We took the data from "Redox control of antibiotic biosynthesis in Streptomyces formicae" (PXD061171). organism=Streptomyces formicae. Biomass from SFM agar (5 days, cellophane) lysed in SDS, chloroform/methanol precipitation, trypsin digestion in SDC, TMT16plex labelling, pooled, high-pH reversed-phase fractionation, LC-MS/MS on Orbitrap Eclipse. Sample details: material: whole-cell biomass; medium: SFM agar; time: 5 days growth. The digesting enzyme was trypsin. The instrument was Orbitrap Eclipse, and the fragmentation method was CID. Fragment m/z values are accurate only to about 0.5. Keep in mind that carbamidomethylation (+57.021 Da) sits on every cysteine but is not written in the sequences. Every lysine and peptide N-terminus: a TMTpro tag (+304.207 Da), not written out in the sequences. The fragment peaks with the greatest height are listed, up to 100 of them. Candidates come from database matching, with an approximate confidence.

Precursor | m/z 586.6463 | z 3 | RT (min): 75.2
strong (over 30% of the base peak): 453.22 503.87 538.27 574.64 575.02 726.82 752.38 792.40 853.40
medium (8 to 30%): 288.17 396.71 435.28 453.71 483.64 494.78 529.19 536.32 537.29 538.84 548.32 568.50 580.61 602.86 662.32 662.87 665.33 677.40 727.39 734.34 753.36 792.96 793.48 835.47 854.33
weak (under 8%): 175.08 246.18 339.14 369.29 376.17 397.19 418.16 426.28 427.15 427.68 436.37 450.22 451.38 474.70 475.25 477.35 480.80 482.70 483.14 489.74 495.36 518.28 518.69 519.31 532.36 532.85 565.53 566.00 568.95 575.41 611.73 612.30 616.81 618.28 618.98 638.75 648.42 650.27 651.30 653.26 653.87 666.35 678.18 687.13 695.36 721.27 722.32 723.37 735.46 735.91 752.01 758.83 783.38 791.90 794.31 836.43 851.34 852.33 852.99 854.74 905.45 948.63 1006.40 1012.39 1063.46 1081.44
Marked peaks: 175.08 is y1, 288.17 is y2, 376.17 is b1, 396.71 is b5²⁺, 435.28 is y3, 436.37 is y3 M+1, 453.22 is b6²⁺, 477.35 is b2, 483.64 is y8²⁺, 494.78 is b7-H2O²⁺, 503.87 is b7²⁺, 518.28 is y4-H2O, 519.31 is y4-NH3, 536.32 is y4, 537.29 is y4 M+1, 538.27 is b8-H2O²⁺, 548.32 is b3, 580.61 is p-H2O³⁺, 602.86 is b9-H2O²⁺, 662.32 is b10²⁺, 665.33 is y5, 666.35 is y5 M+1, 677.40 is b4, 726.82 is b11-H2O²⁺, 734.34 is y6-H2O, 735.46 is y6-H2O M+1, 752.38 is y6, 753.36 is y6 M+1, 792.40 is b5 or b12²⁺, 835.47 is y7-H2O, 853.40 is y7, 854.33 is y7 M+1, 905.45 is b6
Best hit: ATAEDLTSETFLR, 0.99
Modified residues: only the fixed ones
Formula: C70[13C]7H125N17[15N]2O27
Calculated monoisotopic mass: 1756.9168 Da
Precursor mass error: +0.2 ppm
Explained intensity: 61%
Bonds covered: 12 of 12
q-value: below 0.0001
Neutral mass: 1756.917 Da
Residues whose order the peaks leave open: none